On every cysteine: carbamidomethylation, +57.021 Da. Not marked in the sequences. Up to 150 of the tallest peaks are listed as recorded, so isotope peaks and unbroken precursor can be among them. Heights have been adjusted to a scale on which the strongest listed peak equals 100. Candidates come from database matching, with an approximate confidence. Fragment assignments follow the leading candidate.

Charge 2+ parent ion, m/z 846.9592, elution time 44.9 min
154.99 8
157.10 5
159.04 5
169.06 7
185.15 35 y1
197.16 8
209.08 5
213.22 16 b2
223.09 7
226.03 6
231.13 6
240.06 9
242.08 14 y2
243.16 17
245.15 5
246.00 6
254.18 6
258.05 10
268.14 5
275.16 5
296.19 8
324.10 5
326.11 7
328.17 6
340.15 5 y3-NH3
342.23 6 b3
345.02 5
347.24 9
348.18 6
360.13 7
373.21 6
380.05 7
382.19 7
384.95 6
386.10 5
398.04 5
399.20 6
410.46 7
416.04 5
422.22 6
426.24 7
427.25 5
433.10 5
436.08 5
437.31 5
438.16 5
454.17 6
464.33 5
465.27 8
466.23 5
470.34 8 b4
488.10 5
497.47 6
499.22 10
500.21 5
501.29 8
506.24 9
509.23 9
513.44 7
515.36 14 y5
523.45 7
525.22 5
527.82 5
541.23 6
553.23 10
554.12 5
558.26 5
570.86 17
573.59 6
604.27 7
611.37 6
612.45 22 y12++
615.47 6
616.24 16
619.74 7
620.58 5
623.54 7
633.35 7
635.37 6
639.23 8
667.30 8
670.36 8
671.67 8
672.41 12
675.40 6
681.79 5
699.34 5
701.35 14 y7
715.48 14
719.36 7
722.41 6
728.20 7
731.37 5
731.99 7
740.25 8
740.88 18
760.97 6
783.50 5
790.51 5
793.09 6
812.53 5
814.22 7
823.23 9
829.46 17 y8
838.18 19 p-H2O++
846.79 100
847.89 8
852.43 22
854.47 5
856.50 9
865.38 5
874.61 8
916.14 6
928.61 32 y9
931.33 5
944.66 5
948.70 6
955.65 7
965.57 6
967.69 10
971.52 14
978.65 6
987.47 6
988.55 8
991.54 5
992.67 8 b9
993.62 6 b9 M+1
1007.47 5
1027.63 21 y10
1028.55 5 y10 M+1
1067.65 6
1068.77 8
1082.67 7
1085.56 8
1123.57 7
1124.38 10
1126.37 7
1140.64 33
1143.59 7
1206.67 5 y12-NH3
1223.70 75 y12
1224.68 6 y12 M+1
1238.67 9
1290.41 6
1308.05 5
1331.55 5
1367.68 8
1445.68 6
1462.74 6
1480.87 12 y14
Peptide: VLEQPVVVQSVGTDGR[Label:13C(6)15N(4)] (confident)
PTMs: a heavy SILAC label on R16
Monoisotopic mass: 1691.9082 Da
Matched intensity: 25%
Bonds covered: 10 of 15
From protein: Large ribosomal subunit protein mL37 (MRPL37, Q9BZE1)
Protein positions: 335-350
Organism: Homo sapiens
Observed mass: 1691.904 Da
Residues whose order the peaks leave open: V1-L2, P5-V6, S10-V11, G12-D14

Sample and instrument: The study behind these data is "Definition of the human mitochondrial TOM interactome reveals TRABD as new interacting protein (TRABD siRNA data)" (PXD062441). Sampled organism(s): Homo sapiens. Sample conditions: strain: HEK293 Flp-In T-REx; material: whole cell lysate; medium: SILAC DMEM high glucose with 10% dialyzed FBS; time: 72 h after siRNA transfection; silac mix: TRABD siRNA versus non-targeting siRNA. Cleaved with trypsin. Note that the data were acquired on Orbitrap Ascend with HCD fragmentation. The fragment scans are low resolution (about ±0.5 m/z).